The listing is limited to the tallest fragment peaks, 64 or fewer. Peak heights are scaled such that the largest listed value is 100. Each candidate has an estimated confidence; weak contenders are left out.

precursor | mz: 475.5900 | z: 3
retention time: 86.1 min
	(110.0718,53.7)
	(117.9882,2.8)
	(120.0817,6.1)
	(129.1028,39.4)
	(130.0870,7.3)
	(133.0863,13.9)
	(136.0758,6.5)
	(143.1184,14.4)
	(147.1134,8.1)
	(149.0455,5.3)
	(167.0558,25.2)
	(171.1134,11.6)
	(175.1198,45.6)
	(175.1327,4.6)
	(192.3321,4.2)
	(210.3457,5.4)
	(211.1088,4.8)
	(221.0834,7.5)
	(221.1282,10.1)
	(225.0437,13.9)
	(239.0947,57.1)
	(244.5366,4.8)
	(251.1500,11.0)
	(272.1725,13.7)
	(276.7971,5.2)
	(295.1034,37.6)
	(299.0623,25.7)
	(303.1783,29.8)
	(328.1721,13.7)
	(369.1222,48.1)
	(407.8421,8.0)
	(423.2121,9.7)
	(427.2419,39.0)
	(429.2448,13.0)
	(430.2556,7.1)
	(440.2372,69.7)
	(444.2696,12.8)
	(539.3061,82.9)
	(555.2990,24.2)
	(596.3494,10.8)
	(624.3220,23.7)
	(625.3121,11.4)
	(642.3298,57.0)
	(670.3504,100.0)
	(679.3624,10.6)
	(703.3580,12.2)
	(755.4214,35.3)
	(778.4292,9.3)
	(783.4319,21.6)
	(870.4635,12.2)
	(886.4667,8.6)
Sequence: (carb)-RQVQSLMVHQR
ID confidence: 99%
Calculated monoisotopic mass: 1423.7467 Da
Precursor error: +1.1 ppm
Intensity explained: 57%
Protein match: SWI/SNF-related matrix-associated actin-dependent regulator of chromatin subfamily E member 1 (SMARCE1, Q969G3)
Order not fixed by the main ion series: R1-Q2
Peak assignments:
670.35	y5
539.31	y4
440.24	y3
642.33	b5
110.07	imm(H)
175.12	y1
427.24	b3
755.42	b6
303.18	y2
555.30	b4
624.32	b5-H2O
783.43	y6
328.17	b2
870.46	y7
625.31	b5-NH3
423.21	y3-NH3
886.47	b7

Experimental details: The sample comes from Homo sapiens. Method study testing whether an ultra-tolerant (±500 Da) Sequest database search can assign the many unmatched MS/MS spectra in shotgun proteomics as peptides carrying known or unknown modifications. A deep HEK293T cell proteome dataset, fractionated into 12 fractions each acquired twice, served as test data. Recorded for this sample: strain: HEK293T; material: cells; method: Q Exactive, data-dependent MS/MS. Proteolysis: trypsin. How were the ions fragmented? By HCD.